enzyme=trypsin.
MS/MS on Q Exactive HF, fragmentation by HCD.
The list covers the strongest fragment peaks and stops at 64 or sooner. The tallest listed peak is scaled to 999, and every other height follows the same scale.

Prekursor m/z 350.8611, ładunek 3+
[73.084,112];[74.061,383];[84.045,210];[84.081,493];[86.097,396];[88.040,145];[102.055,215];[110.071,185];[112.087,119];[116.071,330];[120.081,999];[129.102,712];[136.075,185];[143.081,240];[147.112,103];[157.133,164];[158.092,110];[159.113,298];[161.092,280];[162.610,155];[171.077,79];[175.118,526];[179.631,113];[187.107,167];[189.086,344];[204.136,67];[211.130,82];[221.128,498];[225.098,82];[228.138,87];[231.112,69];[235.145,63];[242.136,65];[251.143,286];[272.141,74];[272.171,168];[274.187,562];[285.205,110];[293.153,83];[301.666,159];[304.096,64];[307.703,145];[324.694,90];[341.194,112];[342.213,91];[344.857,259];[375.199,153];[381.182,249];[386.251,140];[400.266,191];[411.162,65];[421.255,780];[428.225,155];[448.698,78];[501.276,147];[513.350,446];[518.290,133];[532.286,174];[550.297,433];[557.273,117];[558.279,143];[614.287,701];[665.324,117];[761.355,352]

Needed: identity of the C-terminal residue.
Arginine (R).

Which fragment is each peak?
m/z 175.118: y(1)+ +R
m/z 274.187: y(2)+ +V
m/z 421.255: y(3)+ +F
m/z 211.130: y(3)++
m/z 550.297: y(4)+ +E
m/z 665.324: y(5)+ +D
m/z 285.205: b(2)+ +RK
m/z 386.251: b(3)+ +T
m/z 501.276: b(4)+ +D
m/z 251.143: b(4)++
m/z 158.092: y(1)-NH3+
m/z 532.286: y(4)-H2O+
m/z 242.136: b(4)-H2O++
m/z 344.857: parent-H2O+++
m/z 74.061: imm T
m/z 84.045: imm E-H2O
m/z 84.081: imm K-NH3
m/z 88.040: imm D
m/z 102.055: imm E
m/z 112.087: imm R-NH3
m/z 120.081: imm F

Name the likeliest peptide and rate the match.
1) RKTDEFVR, probability 99%
Further peaks fit a co-eluting peptide: VSTFGESHGK, 3+, precursor 350.17. Ions: y(1)+ 147.112, b(2)+ 187.107, y(2)+ 204.136, y(3)+ 341.194, y(4)+ 428.225, y(6)+ 614.287, y(7)+ 761.355